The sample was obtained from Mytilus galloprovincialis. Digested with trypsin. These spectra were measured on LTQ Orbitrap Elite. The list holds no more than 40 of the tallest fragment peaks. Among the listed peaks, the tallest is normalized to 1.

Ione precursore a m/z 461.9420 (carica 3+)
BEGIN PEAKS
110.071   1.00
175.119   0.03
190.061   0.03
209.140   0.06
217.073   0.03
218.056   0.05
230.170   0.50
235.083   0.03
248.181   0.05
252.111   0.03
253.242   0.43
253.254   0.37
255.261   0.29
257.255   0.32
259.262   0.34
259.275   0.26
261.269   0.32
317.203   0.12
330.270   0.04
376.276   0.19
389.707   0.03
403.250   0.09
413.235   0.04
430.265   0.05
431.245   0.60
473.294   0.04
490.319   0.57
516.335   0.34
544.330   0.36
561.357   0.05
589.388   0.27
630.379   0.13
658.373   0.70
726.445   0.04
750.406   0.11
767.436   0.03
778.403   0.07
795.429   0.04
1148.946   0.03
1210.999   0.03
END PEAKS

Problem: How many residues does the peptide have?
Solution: Its length is 8 residues.

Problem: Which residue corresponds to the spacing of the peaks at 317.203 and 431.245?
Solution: Gap 114.042: asparagine (N), residue mass 114.043.

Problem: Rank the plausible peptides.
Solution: [TMT6plex]-SNINHVNK[TMT6plex]
Match confidence: almost certain, 99%

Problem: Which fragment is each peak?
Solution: 110.071 immonium H, 230.170 intact tag, 252.111 int. NH, 317.203 b(1), 376.276 y(1), 389.707 b(5)-17^2+, 403.250 a(2), 413.235 b(2)-18, 431.245 b(2), 473.294 y(2)-17, 490.319 y(2), 516.335 a(3), 544.330 b(3), 589.388 y(3), 630.379 a(4), 658.373 b(4), 726.445 y(4), 767.436 a(5), 778.403 b(5)-17, 795.429 b(5)